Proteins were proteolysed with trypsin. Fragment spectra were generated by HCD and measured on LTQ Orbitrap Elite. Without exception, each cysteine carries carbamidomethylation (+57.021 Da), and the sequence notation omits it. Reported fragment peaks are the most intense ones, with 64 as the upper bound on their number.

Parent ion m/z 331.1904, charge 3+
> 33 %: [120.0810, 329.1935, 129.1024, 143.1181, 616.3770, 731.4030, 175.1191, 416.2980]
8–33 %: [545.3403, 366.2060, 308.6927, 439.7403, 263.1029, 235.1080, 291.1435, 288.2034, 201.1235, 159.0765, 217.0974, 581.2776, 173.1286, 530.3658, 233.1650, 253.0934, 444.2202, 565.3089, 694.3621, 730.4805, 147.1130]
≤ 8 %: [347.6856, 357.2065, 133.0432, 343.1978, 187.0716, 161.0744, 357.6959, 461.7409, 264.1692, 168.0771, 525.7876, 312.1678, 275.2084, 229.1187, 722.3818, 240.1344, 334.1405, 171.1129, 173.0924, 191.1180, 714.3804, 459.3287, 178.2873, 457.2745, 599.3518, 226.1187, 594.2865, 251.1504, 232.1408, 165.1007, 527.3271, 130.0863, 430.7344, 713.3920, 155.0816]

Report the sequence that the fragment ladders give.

The 3+ precursor ion, m/z 331.1904, has neutral mass 990.549 Da.

Beginning at water plus a proton (19.018), read the y ions from the C-terminus:
y1 175.1191: +156.1013 = R
y2 288.2034: +113.0843 = L/I
y3 416.2980: +128.0946 = K
y4 545.3403: +129.0423 = E
y5 616.3770: +71.0367 = A
y6 731.4030: +115.0260 = D
What is left from the last y ion to MH+: 260.15 = a gap that fits F + L/I (order open)

So far the sequence reads <260.15>DAEKLR, with masses in place of the unread parts. Any L could be I.

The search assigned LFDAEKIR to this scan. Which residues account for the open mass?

- LF: calculated 260.152, observed 260.15
Whole peptide: calculated 990.550 Da, measured 990.549.

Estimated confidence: almost certain
Annotated peaks:
120.08 → imm F
159.08 → int DA-CO
175.12 → y1
187.07 → int DA
233.17 → a2
235.11 → int FD-CO
263.10 → int FD
264.17 → y4-H2O^2
288.20 → y2
308.69 → y5^2
334.14 → int FDA
357.70 → y6-NH3^2
366.21 → y6^2
416.30 → y3
430.73 → y7-H2O^2
439.74 → y7^2
527.33 → y4-H2O
545.34 → y4
599.35 → y5-NH3
616.38 → y5
713.39 → y6-H2O
714.38 → y6-NH3
731.40 → y6
Looks chimeric with: GIVKDIIHDPGR, 4+, precursor 330.69. Ions: b2 171.11, y2 232.14, y3 329.19, y4 444.22, y5 581.28, y6 694.36